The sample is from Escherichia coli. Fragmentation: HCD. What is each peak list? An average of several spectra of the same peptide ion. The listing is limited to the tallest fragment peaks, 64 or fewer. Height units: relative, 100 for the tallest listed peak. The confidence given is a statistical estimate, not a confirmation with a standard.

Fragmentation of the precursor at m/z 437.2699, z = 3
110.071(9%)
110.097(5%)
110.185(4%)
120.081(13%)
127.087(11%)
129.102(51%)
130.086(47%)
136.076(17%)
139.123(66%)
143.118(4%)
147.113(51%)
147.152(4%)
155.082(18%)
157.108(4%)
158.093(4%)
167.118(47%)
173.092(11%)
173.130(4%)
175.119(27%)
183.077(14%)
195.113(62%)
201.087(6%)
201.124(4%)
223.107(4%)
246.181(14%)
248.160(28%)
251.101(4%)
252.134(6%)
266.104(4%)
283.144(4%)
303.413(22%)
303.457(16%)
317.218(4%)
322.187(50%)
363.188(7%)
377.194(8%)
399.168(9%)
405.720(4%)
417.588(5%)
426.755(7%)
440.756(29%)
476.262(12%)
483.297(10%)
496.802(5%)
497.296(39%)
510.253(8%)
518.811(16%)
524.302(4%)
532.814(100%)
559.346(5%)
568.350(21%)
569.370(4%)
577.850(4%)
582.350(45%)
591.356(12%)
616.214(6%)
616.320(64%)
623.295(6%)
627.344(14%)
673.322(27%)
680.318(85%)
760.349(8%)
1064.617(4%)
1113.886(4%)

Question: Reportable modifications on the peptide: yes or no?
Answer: No, none.

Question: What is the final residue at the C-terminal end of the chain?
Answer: Lysine (K)

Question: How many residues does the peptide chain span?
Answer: It has 11 residues.

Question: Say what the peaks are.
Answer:
| m/z | ion |
|---|---|
| 129.102 | y1-H2O |
| 130.086 | y1-NH3 |
| 147.113 | y1 |
| 246.181 | y2 |
| 317.218 | y3 |
| 440.756 | b7²⁺ |
| 497.296 | b8²⁺ |
| 524.302 | b9-NH3²⁺ |
| 532.814 | b9²⁺ |
| 559.346 | y5 |
| 568.350 | y10-H2O²⁺ |
| 582.350 | b10²⁺ |
| 1064.617 | b9 |

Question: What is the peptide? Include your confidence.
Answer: RPERVIEIAVK
Certainty: confident, 99%

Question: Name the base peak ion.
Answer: Ion b9²⁺ is the peak at m/z 532.814: the first 9 residues (RPERVIEIA), charge 2+.

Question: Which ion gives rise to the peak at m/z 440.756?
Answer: What appears at m/z 440.756 is b7²⁺, namely the first 7 residues (RPERVIE), charge 2+.

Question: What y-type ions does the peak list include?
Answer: y1, y2, y3 and y5.